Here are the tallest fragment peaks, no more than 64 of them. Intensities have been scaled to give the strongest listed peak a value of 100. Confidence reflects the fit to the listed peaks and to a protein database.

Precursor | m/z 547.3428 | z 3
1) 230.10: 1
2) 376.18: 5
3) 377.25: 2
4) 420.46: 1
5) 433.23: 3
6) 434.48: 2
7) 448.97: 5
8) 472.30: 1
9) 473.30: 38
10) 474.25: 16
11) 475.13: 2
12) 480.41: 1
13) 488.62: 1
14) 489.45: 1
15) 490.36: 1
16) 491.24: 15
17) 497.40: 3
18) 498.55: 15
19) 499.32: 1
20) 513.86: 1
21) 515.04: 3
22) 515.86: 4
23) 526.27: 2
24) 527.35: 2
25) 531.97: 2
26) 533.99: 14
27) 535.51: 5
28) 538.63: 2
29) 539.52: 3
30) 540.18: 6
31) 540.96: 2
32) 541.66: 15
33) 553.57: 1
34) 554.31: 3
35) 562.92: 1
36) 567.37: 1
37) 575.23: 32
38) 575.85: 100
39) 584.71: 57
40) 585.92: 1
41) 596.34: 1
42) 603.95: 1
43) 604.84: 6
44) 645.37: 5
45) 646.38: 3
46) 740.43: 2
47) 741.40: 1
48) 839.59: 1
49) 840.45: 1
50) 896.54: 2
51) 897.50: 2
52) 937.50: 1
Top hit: [+229.1629]-VGPVSAVGVTAPK[+229.1629]
Match confidence: probable, 90%
PTMs: a TMT 6/10/11-plex tag on the N-terminus and a TMT 6/10/11-plex tag on K13; Elemental formula: C69[13C]8H132N16[15N]2O20; Monoisotopic mass: 1639.0074 Da; Precursor mass error: -0.5 ppm; Matched intensity: 48%; Bond coverage: 4 of 12; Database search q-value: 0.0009; Protein match: Tenascin-X (TNXB, P22105); Residues: 3029-3041; Precursor neutral mass: 1639.007 Da; Order not fixed by the main ion series: V1-G8, T10-A11
Labelled peaks: [(376.18, "y1"), (473.30, "y2"), (645.37, "y4"), (896.54, "b8"), (448.97, "b8^2"), (498.55, "b9^2"), (584.71, "b11^2"), (575.23, "b11-H2O^2"), (554.31, "a4"), (541.66, "prec-H2O^3"), (474.25, "y2+i")]

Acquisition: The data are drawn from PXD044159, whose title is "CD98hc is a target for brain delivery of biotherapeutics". The sample was sourced from Homo sapiens. The protease used was trypsin. Acquisition details: instrument Orbitrap Fusion, fragmentation CID. Fragment tolerance: 0.5 m/z.